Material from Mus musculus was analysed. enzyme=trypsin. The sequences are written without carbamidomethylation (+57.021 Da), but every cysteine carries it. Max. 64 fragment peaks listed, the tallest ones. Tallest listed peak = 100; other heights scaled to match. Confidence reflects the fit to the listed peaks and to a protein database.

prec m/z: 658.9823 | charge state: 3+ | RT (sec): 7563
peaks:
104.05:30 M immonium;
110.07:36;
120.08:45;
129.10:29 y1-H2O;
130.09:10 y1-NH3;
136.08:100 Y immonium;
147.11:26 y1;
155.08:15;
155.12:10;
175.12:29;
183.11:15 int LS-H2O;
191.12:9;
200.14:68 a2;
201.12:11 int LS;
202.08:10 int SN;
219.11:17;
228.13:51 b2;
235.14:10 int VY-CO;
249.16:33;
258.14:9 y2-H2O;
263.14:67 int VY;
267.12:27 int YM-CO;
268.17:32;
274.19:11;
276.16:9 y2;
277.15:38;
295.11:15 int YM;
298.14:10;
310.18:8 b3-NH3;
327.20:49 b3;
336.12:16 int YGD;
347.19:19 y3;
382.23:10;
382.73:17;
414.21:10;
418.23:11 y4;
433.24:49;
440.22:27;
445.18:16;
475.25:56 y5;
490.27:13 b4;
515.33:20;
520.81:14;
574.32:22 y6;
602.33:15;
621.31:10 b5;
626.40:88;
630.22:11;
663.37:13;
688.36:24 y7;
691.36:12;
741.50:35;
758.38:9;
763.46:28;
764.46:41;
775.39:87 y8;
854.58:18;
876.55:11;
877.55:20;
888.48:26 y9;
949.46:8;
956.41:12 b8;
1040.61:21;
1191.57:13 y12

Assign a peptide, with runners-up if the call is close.
NLVYMYGDMLSNVGAAEK - 0.99

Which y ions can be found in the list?
y1, y2, y3, y4, y5, y6, y7, y8, y9 and y12.